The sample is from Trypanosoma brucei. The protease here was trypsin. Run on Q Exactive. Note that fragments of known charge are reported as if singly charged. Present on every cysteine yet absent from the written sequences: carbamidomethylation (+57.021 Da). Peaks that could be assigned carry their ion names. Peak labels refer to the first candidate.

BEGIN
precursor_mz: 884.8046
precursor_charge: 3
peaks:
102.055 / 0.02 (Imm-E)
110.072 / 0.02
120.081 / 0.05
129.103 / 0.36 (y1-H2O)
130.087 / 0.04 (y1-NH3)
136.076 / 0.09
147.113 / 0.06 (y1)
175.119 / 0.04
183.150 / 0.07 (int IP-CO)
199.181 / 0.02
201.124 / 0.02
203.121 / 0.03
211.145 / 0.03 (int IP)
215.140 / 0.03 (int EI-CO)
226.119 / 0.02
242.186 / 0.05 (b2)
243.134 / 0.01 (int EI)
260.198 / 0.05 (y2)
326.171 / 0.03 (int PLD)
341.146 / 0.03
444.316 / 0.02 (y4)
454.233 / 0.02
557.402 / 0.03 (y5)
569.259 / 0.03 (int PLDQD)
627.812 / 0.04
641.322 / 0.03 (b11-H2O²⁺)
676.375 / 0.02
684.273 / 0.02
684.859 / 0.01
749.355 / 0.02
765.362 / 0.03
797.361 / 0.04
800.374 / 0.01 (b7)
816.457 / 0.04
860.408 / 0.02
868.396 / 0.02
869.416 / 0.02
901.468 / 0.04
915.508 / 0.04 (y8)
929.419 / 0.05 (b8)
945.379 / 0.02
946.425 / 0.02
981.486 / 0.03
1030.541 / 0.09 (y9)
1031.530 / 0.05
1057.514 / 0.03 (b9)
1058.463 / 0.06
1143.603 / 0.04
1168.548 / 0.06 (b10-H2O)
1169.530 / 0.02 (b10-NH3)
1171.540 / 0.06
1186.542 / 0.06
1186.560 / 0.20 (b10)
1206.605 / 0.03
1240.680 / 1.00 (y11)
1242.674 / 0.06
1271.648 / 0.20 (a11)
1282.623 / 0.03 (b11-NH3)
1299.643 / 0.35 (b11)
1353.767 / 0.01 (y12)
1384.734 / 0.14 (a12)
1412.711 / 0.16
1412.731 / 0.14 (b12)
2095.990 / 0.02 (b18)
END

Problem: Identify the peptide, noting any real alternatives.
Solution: IKGENEEEKEIIPLDQDDIALLK, confident, 99%

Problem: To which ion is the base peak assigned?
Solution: The ion y11 gives the peak at m/z 1240.680; it corresponds to the last 11 residues (PLDQDDIALLK), charge 1+.